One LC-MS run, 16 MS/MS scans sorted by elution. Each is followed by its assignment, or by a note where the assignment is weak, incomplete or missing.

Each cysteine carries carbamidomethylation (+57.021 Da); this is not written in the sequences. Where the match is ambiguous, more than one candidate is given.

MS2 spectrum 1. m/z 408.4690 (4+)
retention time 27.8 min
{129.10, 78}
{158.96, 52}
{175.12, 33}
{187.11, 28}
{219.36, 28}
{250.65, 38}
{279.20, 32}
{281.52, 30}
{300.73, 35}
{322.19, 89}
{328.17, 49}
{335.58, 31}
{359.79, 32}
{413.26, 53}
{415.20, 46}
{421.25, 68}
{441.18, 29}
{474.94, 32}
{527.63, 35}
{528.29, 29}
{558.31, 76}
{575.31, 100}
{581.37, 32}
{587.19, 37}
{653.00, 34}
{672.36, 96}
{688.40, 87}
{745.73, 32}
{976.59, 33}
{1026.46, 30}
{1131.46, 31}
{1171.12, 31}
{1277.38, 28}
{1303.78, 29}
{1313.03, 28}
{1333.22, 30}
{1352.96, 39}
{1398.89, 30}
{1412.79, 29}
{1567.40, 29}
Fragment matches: 175.12 is y1 +R | 322.19 is y2 +F | 421.25 is y3 +V | 558.31 is y4 +H | 672.36 is y5 +N | 415.20 is b4 | 528.29 is b5 +I | 328.17 is y5-17^2+
Candidate: SGNRIVM[Oxidation]GKNHVFR
Confidence: firm
Modified residues: oxidation on M7
Calculated mass: 1629.8522 Da
Error: -3.2 ppm
Protein match: Kinesin-like protein KIF1C (KIF1C, O43896)
Protein's organism: Homo sapiens
Observed mass: 1629.847 Da

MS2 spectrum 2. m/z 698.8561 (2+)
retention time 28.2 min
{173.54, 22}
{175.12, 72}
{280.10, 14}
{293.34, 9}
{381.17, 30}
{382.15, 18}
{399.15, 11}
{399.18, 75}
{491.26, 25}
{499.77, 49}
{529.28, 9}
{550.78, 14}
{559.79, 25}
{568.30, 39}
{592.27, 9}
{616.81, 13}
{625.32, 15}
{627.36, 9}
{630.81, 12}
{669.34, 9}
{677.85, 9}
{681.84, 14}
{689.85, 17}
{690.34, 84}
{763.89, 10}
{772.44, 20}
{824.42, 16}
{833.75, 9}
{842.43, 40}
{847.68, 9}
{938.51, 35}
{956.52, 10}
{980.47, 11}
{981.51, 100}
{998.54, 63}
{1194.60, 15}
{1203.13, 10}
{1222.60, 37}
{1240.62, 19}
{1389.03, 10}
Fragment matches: 175.12 is y1 +R | 772.44 is y6 | 998.54 is y8 +PE | 499.77 is y8^2+ | 568.30 is y9^2+ +H | 625.32 is y10^2+ +N | 399.18 is b3 +FNH | 980.47 is b8 | 1222.60 is b10 +LE | 627.36 is y5-17 | 981.51 is y8-17 | 491.26 is y8-17^2+ | 559.79 is y9-17^2+ | 616.81 is y10-17^2+ | 381.17 is b3-18 | 382.15 is b3-17 | 1194.60 is a10 | 689.85 is p-18^2+ | 690.34 is p-17^2+
Candidate: FNHPEQARLER
Confidence: firm
Modified residues: none
Calculated mass: 1395.7007 Da
Error: -2.2 ppm
Protein match: Kinesin-like protein KIF1C (KIF1C, O43896)
Protein's organism: Homo sapiens
Observed mass: 1395.698 Da

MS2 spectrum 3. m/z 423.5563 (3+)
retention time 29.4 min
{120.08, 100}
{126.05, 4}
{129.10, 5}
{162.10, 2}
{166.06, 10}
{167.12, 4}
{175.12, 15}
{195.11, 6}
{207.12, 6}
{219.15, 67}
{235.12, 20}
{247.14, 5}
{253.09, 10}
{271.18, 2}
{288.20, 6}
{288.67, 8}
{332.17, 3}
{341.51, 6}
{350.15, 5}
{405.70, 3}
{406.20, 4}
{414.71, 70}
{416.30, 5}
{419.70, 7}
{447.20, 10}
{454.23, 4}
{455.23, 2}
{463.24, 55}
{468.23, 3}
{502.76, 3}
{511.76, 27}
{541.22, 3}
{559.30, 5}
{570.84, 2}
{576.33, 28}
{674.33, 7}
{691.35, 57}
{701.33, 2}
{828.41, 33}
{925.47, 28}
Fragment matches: 175.12 is y1 +R | 288.20 is y2 +L | 416.30 is y3 +K | 576.33 is y4 +C | 288.67 is y4^2+ | 691.35 is y5 +D | 828.41 is y6 +H | 414.71 is y6^2+ | 925.47 is y7 +P | 463.24 is y7^2+ | 511.76 is y8^2+ +P | 341.51 is y8^3+ | 247.14 is b2 +FV | 271.18 is y2-17 | 559.30 is y4-17 | 674.33 is y5-17 | 405.70 is y6-18^2+ | 406.20 is y6-17^2+ | 454.23 is y7-18^2+ | 502.76 is y8-18^2+ | 219.15 is a2 | 167.12 is PP-28 internal | 195.11 is PP internal | 207.12 is PH-28 internal | 235.12 is PH internal | 253.09 is HD internal | 332.17 is PPH internal | 350.15 is PHD internal | 447.20 is PPHD internal | 541.22 is HDCK internal | 120.08 is Imm-F
Candidate: FVPPHDCKLR
Confidence: firm
Modified residues: only the fixed ones
Calculated mass: 1267.6496 Da
Error: -2.0 ppm
Protein match: Kinesin-like protein KIF1C (KIF1C, O43896)
Protein's organism: Homo sapiens
Observed mass: 1267.647 Da

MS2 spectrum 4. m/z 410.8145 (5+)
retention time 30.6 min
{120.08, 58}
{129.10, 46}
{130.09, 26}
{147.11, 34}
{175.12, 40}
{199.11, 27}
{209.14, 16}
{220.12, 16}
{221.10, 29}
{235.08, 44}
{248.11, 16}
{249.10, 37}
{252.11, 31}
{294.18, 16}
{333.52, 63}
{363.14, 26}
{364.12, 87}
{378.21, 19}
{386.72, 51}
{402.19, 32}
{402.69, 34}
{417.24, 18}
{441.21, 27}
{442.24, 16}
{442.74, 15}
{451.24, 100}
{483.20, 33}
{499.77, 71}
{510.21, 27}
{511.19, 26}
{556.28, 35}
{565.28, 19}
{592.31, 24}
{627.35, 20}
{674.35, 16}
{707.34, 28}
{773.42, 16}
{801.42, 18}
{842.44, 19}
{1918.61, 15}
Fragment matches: 175.12 is y1 +R | 417.24 is y3 +LE | 386.72 is y6^2+ +QAR | 451.24 is y7^2+ +E | 499.77 is y8^2+ +P | 333.52 is y8^3+ | 252.11 is b2 +NH | 801.42 is b6 | 627.35 is y5-17 | 378.21 is y6-17^2+ | 442.24 is y7-18^2+ | 235.08 is b2-17 | 773.42 is a6 | 565.28 is FRFN internal | 120.08 is Imm-F
Candidate: NHVFRFNHPEQARLER
Confidence: good
Modified residues: none
Calculated mass: 2049.0405 Da
Error: -2.1 ppm
Protein match: Kinesin-like protein KIF1C (KIF1C, O43896)
Protein's organism: Homo sapiens
Observed mass: 2049.036 Da

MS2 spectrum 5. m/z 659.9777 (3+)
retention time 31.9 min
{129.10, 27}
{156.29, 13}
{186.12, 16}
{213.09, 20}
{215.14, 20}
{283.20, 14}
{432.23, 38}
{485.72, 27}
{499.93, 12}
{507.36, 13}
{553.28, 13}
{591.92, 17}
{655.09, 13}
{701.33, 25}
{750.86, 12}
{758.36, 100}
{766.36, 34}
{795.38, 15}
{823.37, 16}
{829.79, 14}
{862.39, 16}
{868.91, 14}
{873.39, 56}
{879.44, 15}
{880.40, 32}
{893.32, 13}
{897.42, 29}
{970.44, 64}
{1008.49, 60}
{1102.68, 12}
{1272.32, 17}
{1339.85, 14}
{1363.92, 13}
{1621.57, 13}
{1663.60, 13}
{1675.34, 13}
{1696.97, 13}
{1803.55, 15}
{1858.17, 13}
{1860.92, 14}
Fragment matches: 432.23 is y3 +AWR | 701.33 is y6 +PGD | 758.36 is y7 +G | 873.39 is y8 +D | 970.44 is y9 +P | 485.72 is y9^2+ | 823.37 is b6 | 880.40 is b7 +G | 1008.49 is b8 +K | 553.28 is b9^2+ +P | 862.39 is b7-18 | 215.14 is a2 | 795.38 is a6 | 186.12 is GK internal | 213.09 is PD internal
Candidate: ELCRTYGKPDGPGDAWR
Confidence: good
Modified residues: only the fixed ones
Calculated mass: 1976.9163 Da
Error: -2.5 ppm
Protein match: Kinesin-like protein KIF1C (KIF1C, O43896)
Protein's organism: Homo sapiens
Observed mass: 1976.911 Da

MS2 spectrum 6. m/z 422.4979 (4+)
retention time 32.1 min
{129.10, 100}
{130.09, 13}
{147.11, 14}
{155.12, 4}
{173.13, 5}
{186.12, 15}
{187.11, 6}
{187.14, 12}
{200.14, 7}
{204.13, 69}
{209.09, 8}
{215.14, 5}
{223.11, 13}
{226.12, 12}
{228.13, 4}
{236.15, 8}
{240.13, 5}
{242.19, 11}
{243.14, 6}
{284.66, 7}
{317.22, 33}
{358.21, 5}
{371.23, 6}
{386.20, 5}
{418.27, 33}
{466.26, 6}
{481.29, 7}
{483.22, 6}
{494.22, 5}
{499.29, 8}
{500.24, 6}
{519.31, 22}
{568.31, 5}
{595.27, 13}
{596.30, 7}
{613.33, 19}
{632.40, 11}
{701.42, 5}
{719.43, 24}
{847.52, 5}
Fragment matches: 147.11 is y1 +K | 204.13 is y2 +G | 317.22 is y3 +L | 418.27 is y4 +T | 519.31 is y5 +T | 632.40 is y6 +L | 719.43 is y7 +S | 847.52 is y8 +K | 481.29 is y9^2+ +N | 242.19 is b2 +LK | 371.23 is b3 +E | 499.29 is b5 +GA | 613.33 is b6 +N | 129.10 is y1-18 | 130.09 is y1-17 | 186.12 is y2-18 | 187.11 is y2-17 | 701.42 is y7-18 | 596.30 is b6-17 | 187.14 is LT-28 internal | 200.14 is NI-28 internal | 215.14 is LT internal | 228.13 is NI internal | 243.14 is NK internal | 386.20 is KEGA internal
Candidate: LKEGANINKSLTTLGK
Confidence: firm
Modified residues: none
Calculated mass: 1685.9676 Da
Error: -3.0 ppm
Observed mass: 1685.962 Da

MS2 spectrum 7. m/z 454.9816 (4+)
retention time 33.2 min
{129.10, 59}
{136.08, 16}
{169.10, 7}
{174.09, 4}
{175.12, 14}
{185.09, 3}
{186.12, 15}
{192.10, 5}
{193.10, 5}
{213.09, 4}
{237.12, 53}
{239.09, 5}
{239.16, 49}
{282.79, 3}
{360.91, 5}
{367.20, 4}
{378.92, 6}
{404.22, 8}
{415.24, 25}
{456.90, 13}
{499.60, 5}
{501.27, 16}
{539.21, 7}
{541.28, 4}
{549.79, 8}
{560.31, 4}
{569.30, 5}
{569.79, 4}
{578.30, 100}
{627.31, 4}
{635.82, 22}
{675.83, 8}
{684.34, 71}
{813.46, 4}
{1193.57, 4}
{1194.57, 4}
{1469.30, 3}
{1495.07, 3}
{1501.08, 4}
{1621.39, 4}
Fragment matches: 175.12 is y1 +R | 415.24 is y7^2+ | 501.27 is y9^2+ +GD | 549.79 is y10^2+ +P | 578.30 is y11^2+ +G | 635.82 is y12^2+ +D | 684.34 is y13^2+ +P | 541.28 is y10-17^2+ | 569.30 is y11-18^2+ | 569.79 is y11-17^2+ | 627.31 is y12-17^2+ | 675.83 is y13-17^2+ | 237.12 is a2 | 185.09 is PD-28 internal | 186.12 is GK internal | 213.09 is PD internal | 539.21 is PDGPGD internal | 136.08 is Imm-Y
Candidate: TYGKPDGPGDAWRAVAR
Confidence: good
Modified residues: none
Calculated mass: 1815.9016 Da
Error: -2.4 ppm
Protein match: Kinesin-like protein KIF1C (KIF1C, O43896)
Protein's organism: Homo sapiens
Observed mass: 1815.897 Da

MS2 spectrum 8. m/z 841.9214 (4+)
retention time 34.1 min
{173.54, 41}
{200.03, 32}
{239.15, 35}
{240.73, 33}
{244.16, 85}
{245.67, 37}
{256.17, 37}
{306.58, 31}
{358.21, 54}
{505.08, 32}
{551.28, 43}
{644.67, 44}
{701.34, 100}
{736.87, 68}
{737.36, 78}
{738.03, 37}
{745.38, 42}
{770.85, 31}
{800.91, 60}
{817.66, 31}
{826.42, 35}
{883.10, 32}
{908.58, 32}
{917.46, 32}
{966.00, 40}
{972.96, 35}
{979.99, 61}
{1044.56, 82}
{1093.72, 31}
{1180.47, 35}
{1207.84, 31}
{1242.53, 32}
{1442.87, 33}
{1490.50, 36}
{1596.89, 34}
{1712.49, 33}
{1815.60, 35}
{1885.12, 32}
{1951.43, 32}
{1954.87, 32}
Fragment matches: 244.16 is y2 +PK | 358.21 is y3 +N | 1044.56 is y10 | 256.17 is b2 +VR | 701.34 is b12^2+ | 736.87 is b13^2+ +A | 800.91 is b14^2+ +K | 979.99 is b17^2+ +CVV | 239.15 is b2-17 | 737.36 is b13^2+ M+1
Candidate: VRPFNARETSQDAKCVVSM[Oxidation]QGNTTSIINPK
Confidence: good
Modified residues: oxidation on M19
Calculated mass: 3363.6664 Da
Error: -2.9 ppm
Protein match: Kinesin-like protein KIF1C (KIF1C, O43896)
Protein's organism: Homo sapiens
Observed mass: 3363.656 Da

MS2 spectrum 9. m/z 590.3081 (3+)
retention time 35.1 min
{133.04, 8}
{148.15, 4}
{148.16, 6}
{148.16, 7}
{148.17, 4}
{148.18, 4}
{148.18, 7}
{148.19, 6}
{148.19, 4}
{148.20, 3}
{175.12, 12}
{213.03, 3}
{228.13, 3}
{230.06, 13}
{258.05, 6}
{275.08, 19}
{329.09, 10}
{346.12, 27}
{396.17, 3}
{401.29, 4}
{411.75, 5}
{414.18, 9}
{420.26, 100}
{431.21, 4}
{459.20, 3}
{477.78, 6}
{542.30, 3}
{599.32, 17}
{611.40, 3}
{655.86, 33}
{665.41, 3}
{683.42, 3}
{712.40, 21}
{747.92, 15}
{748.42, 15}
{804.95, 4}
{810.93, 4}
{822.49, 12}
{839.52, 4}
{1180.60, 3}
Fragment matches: 175.12 is y1 +R | 401.29 is y3 +LI | 839.52 is y7 | 420.26 is y7^2+ | 477.78 is y8^2+ +D | 542.30 is y9^2+ +E | 599.32 is y10^2+ +N | 655.86 is y11^2+ +I | 712.40 is y12^2+ +I | 747.92 is y13^2+ +A | 804.95 is y14^2+ +N | 275.08 is b2 +CN | 346.12 is b3 +A | 459.20 is b4 +I | 611.40 is y5-17 | 822.49 is y7-17 | 411.75 is y7-17^2+ | 1180.60 is y10-17 | 258.05 is b2-17 | 329.09 is b3-17 | 133.04 is a1 | 431.21 is a4 | 228.13 is IN internal | 665.41 is PNARLI internal | 748.42 is y13^2+ M+1
Candidate: CNAIINEDPNARLIR
Confidence: firm
Modified residues: only the fixed ones
Calculated mass: 1767.9050 Da
Error: -1.4 ppm
Protein match: Kinesin-like protein KIF1C (KIF1C, O43896)
Protein's organism: Homo sapiens
Observed mass: 1767.902 Da

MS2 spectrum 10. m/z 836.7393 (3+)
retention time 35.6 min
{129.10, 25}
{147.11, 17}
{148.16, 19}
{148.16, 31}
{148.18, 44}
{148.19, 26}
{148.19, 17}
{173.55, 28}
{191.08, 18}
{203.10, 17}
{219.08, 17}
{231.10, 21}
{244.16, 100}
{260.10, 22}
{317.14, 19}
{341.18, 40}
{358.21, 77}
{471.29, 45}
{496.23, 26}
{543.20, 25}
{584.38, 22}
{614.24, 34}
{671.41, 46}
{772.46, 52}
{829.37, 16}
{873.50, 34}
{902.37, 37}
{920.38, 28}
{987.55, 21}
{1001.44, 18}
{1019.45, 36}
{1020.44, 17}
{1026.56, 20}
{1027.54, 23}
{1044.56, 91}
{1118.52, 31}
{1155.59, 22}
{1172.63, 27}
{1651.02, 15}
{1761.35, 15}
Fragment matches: 147.11 is y1 +K | 244.16 is y2 +P | 358.21 is y3 +N | 471.29 is y4 +I | 584.38 is y5 +I | 671.41 is y6 +S | 772.46 is y7 +T | 873.50 is y8 +T | 987.55 is y9 +N | 1044.56 is y10 +G | 1172.63 is y11 +Q | 231.10 is b2 +ET | 920.38 is b8 | 1019.45 is b9 +V | 1118.52 is b10 +V | 129.10 is y1-18 | 341.18 is y3-17 | 1026.56 is y10-18 | 1027.54 is y10-17 | 1155.59 is y11-17 | 543.20 is b5-18 | 614.24 is b6-18 | 902.37 is b8-18 | 1001.44 is b9-18 | 203.10 is a2 | 191.08 is SM-28 internal | 219.08 is SM internal | 260.10 is CV internal | 317.14 is TSQ internal
Candidate: ETSQDAKCVVSMQGNTTSIINPK
Confidence: firm
Modified residues: only the fixed ones
Calculated mass: 2507.1996 Da
Error: -1.4 ppm
Protein match: Kinesin-like protein KIF1C (KIF1C, O43896)
Protein's organism: Homo sapiens
Observed mass: 2507.196 Da

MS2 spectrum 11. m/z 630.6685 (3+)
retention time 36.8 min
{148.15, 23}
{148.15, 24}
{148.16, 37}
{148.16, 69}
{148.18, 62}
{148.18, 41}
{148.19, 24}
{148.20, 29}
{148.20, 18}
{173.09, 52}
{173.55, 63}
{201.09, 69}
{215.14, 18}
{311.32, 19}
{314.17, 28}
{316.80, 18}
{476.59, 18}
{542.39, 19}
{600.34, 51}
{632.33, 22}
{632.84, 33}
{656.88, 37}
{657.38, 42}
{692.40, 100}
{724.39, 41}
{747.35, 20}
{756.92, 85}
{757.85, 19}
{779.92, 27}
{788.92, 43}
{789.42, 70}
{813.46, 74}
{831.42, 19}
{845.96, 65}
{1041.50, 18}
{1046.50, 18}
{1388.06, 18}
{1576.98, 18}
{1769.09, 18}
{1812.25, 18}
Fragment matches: 632.33 is y10^2+ | 724.39 is y12^2+ +AL | 788.92 is y13^2+ +E | 201.09 is b2 +AE | 314.17 is b3 +I | 600.34 is y10-64^2+ | 692.40 is y12-64^2+ | 756.92 is y13-64^2+ | 779.92 is y13-18^2+ | 173.09 is a2 | 632.84 is y10^2+ M+1 | 789.42 is y13^2+ M+1
Candidate: AEIEALAALKM[Oxidation]RELCR
Confidence: good
Modified residues: oxidation on M11
Calculated mass: 1888.9863 Da
Error: -1.4 ppm
Protein match: Kinesin-like protein KIF1C (KIF1C, O43896)
Protein's organism: Homo sapiens
Observed mass: 1888.984 Da

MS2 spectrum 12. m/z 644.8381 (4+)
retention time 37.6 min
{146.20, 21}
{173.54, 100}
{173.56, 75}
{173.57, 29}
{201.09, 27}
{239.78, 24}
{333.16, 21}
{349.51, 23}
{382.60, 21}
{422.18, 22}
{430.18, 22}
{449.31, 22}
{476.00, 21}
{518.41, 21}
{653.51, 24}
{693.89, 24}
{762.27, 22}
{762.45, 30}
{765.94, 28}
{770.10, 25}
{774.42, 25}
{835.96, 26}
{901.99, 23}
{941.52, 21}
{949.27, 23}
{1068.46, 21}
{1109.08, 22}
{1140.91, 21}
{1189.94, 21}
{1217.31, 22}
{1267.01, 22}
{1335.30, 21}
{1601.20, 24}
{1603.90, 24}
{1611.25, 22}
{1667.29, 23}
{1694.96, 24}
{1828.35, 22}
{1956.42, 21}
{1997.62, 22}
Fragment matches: 762.45 is y7 | 901.99 is y18^2+ | 201.09 is b2 +EA
Candidate: EALLAEM[Oxidation]GVAVREDGGTVGVFSPKK
Confidence: tentative
Observed mass: 2575.323 Da

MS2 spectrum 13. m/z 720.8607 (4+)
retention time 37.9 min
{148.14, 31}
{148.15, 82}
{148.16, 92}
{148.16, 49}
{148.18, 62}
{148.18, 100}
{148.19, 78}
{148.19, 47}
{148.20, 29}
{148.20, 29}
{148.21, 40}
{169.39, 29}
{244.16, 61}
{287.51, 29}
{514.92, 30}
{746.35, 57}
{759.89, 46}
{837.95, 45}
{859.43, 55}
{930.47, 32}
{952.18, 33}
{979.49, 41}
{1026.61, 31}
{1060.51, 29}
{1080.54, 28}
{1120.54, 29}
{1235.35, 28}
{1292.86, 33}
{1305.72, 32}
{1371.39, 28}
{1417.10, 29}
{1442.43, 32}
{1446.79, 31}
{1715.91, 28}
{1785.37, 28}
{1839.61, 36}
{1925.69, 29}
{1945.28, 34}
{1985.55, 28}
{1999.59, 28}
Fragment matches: 244.16 is y2 +PK | 759.89 is y15^2+ | 837.95 is y17^2+ +GV | 746.35 is b6 | 859.43 is b7 +L | 930.47 is b8 +A
Candidate: M[Oxidation]EREALLAEM[Oxidation]GVAVREDGGTVGVFSPK
Confidence: tentative
Observed mass: 2879.414 Da

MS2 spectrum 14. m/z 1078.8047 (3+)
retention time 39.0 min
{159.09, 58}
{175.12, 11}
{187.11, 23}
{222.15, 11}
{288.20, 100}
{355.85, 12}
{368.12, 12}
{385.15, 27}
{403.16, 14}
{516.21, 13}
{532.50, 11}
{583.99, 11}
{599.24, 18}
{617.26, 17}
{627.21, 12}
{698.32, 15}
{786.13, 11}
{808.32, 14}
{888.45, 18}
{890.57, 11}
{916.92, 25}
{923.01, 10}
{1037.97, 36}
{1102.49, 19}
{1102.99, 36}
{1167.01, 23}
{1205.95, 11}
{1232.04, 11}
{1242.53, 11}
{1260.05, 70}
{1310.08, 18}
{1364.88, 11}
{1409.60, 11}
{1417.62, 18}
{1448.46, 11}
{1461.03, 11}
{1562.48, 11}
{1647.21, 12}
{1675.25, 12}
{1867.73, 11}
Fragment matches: 175.12 is y1 +R | 288.20 is y2 +L | 888.45 is y8 | 916.92 is y19^2+ | 1037.97 is y23^2+ | 1102.49 is y24^2+ +E | 1167.01 is y25^2+ +E | 1260.05 is y27^2+ +GE | 1417.62 is y30^2+ +DTV | 516.21 is b4 | 617.26 is b5 +T | 599.24 is b5-18 | 698.32 is b6-18 | 187.11 is a2 | 385.15 is WDT-18 internal | 403.16 is WDT internal | 159.09 is Imm-W | 1102.99 is y24^2+ M+1
Candidate: DVWDTVGEEEGGGAGSGGGSEEGARGAEVEDLR
Confidence: good
Modified residues: none
Calculated mass: 3233.3981 Da
Error: -1.8 ppm
Protein match: Kinesin-like protein KIF1C (KIF1C, O43896)
Protein's organism: Homo sapiens
Observed mass: 3233.392 Da

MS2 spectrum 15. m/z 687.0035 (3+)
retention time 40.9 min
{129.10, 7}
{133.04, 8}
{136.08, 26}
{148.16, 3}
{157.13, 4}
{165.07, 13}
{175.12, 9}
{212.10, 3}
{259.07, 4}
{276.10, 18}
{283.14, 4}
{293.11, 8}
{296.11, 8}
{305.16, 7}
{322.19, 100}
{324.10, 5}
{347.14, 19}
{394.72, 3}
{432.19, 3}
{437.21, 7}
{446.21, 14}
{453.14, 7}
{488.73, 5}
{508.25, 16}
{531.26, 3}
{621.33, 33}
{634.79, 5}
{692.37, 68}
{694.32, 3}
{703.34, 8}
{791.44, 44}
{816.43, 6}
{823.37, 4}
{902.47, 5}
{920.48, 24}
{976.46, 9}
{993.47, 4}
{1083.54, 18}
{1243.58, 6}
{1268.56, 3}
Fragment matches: 175.12 is y1 +R | 322.19 is y2 +F | 437.21 is y3 +D | 508.25 is y4 +A | 621.33 is y5 +L | 692.37 is y6 +A | 791.44 is y7 +V | 920.48 is y8 +E | 1083.54 is y9 +Y | 1243.58 is y10 +C | 276.10 is b2 +M[Oxidation]Q | 347.14 is b3 +A | 446.21 is b4 +V | 703.34 is b6 +KE | 816.43 is b7 +I | 976.46 is b8 +C | 488.73 is b8^2+ | 1268.56 is b10 +YE | 634.79 is b10^2+ | 305.16 is y2-17 | 902.47 is y8-18 | 212.10 is b2-64 | 259.07 is b2-17 | 283.14 is b3-64 | 293.11 is YE internal | 296.11 is CY-28 internal | 324.10 is CY internal | 453.14 is CYE internal | 531.26 is KEIC internal | 133.04 is Imm-C(cam) | 136.08 is Imm-Y
Candidate: M[Oxidation]QAVKEICYEVALADFR
Confidence: firm
Modified residues: oxidation on M1
Calculated mass: 2057.9914 Da
Error: -1.3 ppm
Protein match: Kinesin-like protein KIF1C (KIF1C, O43896)
Protein's organism: Homo sapiens
Observed mass: 2057.989 Da

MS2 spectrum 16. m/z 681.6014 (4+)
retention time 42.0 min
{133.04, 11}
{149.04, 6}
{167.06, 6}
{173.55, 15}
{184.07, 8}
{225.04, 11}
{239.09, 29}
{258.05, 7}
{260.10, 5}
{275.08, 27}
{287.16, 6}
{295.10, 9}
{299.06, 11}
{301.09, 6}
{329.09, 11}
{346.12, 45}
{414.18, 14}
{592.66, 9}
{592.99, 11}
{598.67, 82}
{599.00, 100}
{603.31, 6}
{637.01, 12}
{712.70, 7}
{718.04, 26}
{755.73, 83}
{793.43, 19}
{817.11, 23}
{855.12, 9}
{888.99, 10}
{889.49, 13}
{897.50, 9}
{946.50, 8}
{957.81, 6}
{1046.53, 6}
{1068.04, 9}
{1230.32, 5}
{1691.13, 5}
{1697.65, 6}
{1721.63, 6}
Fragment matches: 603.31 is y5 | 897.50 is y15^2+ | 598.67 is y15^3+ | 637.01 is y16^3+ +D | 718.04 is y18^3+ +NE | 755.73 is y19^3+ +I | 793.43 is y20^3+ +I | 817.11 is y21^3+ +A | 855.12 is y22^3+ +N | 275.08 is b2 +CN | 346.12 is b3 +A | 888.99 is y15-17^2+ | 946.50 is y16-17^2+ | 1068.04 is y18-17^2+ | 258.05 is b2-17 | 329.09 is b3-17 | 133.04 is a1 | 599.00 is y15^3+ M+1 | 889.49 is y15-17^2+ M+1
Candidate: CNAIINEDPNARLIRELQEEVAR
Confidence: good
Modified residues: only the fixed ones
Calculated mass: 2722.3821 Da
Error: -2.0 ppm
Protein match: Kinesin-like protein KIF1C (KIF1C, O43896)
Protein's organism: Homo sapiens
Observed mass: 2722.376 Da

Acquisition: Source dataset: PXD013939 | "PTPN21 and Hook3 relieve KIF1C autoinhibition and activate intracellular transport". In terms of species, the sample is from Homo sapiens. Crosslinking mass spectrometry of purified recombinant human KIF1C-GFP to probe intramolecular autoinhibitory contacts between motor domain and stalk. KIF1C was crosslinked alone at physiological salt, alone at high salt, or together with the PTPN21 FERM domain, using BS3 or EDC crosslinkers. Experimental condition: material: purified recombinant KIF1C-GFP; treatment: none (KIF1C alone); salt: 150 mM NaCl. Digestion of the proteins employed trypsin. Spectra from Orbitrap Fusion.